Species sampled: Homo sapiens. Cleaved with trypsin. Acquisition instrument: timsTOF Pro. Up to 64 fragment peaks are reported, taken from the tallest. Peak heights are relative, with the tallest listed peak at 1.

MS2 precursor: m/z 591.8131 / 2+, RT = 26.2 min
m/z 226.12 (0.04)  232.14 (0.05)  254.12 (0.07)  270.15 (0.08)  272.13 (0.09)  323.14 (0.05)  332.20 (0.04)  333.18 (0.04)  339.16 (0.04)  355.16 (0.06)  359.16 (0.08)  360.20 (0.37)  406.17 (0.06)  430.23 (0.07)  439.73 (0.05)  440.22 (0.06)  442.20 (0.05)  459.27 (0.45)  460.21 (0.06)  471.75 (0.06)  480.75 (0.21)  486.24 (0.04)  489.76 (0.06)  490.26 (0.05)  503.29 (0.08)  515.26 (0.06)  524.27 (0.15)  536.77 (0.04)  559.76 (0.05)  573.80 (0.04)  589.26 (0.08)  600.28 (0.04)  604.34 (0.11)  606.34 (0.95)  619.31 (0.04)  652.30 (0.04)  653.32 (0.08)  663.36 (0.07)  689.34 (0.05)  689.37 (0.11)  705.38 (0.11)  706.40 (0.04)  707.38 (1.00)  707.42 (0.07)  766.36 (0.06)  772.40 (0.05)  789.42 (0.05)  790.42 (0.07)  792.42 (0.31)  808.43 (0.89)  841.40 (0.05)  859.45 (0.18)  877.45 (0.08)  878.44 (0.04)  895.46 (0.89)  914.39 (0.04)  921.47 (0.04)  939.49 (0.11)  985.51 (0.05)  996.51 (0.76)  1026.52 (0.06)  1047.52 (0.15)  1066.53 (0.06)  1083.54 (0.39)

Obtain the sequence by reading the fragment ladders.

The precursor ion at m/z 591.8131 carries charge 2+, so its neutral mass is 1181.612 Da.

Here is the y series, read from the C-terminus and starting from water plus a proton (19.018):
y2 232.14: +213.12 = a gap consistent with G + R, or N + V
y3 360.20: +128.06 = Q
y4 459.27: +99.07 = V
y5 606.34: +147.07 = F
y6 707.38: +101.04 = T
y7 808.43: +101.05 = T
y8 895.46: +87.03 = S
y9 996.51: +101.05 = T
y10 1083.54: +87.03 = S
Going from the last y ion to the whole peptide (MH+): 99.08 = V

The steps fix VSTSTTFVQ<gap 213.12>, where a mass stands for residues that they leave open.

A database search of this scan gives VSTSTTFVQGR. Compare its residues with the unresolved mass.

The gap of 213.12 is GR, calculated 213.123.
Calculated mass 1181.604 Da; observed 1181.612 Da.

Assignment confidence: firm, 99%
Annotation: y2 232.14; b3-H2O 270.15; y3 360.20; y4 459.27; y9-H2O^2 489.76; y5 606.34; y6-H2O 689.37; y6 707.38; y7-H2O 790.42; y7 808.43; y8-H2O 877.45; y8-NH3 878.44; y8 895.46; y9 996.51; y10-NH3 1066.53; y10 1083.54